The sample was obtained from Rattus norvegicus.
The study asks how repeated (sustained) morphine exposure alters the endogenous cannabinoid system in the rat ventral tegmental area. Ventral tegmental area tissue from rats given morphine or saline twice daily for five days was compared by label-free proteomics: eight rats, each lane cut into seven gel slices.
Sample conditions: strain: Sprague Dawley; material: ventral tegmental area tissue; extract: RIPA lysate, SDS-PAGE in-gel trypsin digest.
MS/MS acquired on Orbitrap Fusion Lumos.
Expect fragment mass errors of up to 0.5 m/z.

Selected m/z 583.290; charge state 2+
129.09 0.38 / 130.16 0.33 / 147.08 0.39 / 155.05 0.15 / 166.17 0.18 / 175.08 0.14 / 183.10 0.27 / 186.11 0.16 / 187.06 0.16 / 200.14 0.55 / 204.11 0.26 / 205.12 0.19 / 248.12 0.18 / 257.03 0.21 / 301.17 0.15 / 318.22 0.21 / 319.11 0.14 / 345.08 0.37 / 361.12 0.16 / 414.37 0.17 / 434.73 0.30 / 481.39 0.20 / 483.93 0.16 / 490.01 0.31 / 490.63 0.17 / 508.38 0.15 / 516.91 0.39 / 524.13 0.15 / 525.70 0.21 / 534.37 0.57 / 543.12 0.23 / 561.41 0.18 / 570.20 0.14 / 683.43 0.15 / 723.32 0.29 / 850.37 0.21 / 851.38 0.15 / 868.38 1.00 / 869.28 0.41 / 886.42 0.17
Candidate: AQGQIRS[+79.9663]PTK
Confidence: high, 99%
Elemental formula: C45H81N16O18P
Monoisotopic mass: 1164.5652 Da
Intensity explained: 54%
From protein: Adenylyl cyclase-associated protein 2 (Cap2, P52481)
Location: 295-304
Organism: Rattus norvegicus
Observed mass: 1164.565 Da
Order not shown by the fragments: A1-Q2, Q4-S7
Fragment matches:
129.09 0.38 y1-H2O / 130.16 0.33 none / 147.08 0.39 y1 / 155.05 0.15 none / 166.17 0.18 none / 175.08 0.14 none / 183.10 0.27 b2-NH3 / 186.11 0.16 none / 187.06 0.16 none / 200.14 0.55 b2 / 204.11 0.26 none / 205.12 0.19 none / 248.12 0.18 y2 / 257.03 0.21 b3 / 301.17 0.15 none / 318.22 0.21 none / 319.11 0.14 none / 345.08 0.37 y3 / 361.12 0.16 none / 414.37 0.17 y4-H3PO4 / 434.73 0.30 y8-H3PO4++ / 481.39 0.20 none / 483.93 0.16 y8++ / 490.01 0.31 none / 490.63 0.17 none / 508.38 0.15 none / 516.91 0.39 none / 524.13 0.15 none / 525.70 0.21 none / 534.37 0.57 precursor-H3PO4++ / 543.12 0.23 none / 561.41 0.18 none / 570.20 0.14 y5-H3PO4 / 683.43 0.15 y6-H3PO4 / 723.32 0.29 b7-H3PO4 / 850.37 0.21 none / 851.38 0.15 none / 868.38 1.00 y8-H3PO4 / 869.28 0.41 y8-H3PO4 isotope / 886.42 0.17 none